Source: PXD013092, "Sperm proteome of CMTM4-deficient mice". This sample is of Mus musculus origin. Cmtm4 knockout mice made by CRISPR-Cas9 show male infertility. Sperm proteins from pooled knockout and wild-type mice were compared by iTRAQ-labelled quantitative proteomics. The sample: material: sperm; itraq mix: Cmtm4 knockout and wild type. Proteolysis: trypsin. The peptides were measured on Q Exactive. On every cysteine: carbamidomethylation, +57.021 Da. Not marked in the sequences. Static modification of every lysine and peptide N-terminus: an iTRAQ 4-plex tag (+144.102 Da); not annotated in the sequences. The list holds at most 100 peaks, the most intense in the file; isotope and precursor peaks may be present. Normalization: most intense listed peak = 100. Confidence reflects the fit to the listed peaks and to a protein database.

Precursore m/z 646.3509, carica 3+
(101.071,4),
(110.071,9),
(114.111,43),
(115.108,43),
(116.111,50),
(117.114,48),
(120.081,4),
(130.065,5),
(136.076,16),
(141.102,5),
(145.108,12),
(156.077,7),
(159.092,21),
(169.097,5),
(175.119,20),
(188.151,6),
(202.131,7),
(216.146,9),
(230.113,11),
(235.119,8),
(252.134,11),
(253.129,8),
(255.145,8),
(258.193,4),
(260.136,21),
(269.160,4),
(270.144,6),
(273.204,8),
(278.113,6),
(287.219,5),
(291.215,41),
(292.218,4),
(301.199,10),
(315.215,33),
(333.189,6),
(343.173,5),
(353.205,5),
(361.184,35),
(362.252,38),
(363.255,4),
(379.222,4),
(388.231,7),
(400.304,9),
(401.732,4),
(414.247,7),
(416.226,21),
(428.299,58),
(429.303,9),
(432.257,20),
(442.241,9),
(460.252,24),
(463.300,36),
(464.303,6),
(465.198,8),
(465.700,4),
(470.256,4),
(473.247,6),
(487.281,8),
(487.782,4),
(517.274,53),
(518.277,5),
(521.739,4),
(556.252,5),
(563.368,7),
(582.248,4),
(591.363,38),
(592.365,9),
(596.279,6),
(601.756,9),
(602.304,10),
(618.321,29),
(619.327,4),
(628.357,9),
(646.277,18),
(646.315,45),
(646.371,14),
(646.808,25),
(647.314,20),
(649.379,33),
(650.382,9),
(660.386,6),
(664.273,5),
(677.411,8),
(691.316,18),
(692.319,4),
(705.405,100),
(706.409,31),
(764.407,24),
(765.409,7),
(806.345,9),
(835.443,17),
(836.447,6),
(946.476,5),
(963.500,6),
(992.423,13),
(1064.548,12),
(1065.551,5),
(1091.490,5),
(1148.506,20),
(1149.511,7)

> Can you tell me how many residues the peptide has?
15 amino acid residues.

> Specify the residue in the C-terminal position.
The residue is lysine (K).

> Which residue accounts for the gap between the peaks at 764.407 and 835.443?
The spacing comes out at 71.036. That corresponds to alanine (A), residue mass 71.037.

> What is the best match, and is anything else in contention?
AVIYNPATQADWTAK
Match confidence: 99%

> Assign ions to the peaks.
705.405 is b5, 428.299 is b3, 116.111 is tag reporter, 117.114 is tag reporter, 115.108 is tag reporter, 114.111 is tag reporter, 291.215 is y1, 362.252 is y2, 591.363 is b4, 463.300 is y3, 649.379 is y4, 315.215 is b2, 706.409 is b5 13C, 764.407 is y5, 159.092 is imm. W, 835.443 is y6, 136.076 is imm. Y, 1064.548 is y8, 145.108 is cleaved tag, 252.134 is int. PAT-H2O, 230.113 is int. TQ, 429.303 is b3 13C, 216.146 is b1, 650.382 is y4 13C, 592.365 is b4 13C, 400.304 is a3, 677.411 is a5, 273.204 is y1-H2O, 563.368 is a4, 765.409 is y5 13C, 270.144 is int. PAT, 188.151 is a1, 278.113 is int. YN, 836.447 is y6 13C, 473.247 is y7-H2O++, 464.303 is y3 13C, 963.500 is y7, 169.097 is int. PA, 287.219 is a2, 946.476 is y7-NH3, 1065.551 is y8 13C, 141.102 is int. PA-CO, 363.255 is y2 13C, 101.071 is imm. Q, 292.218 is y1 13C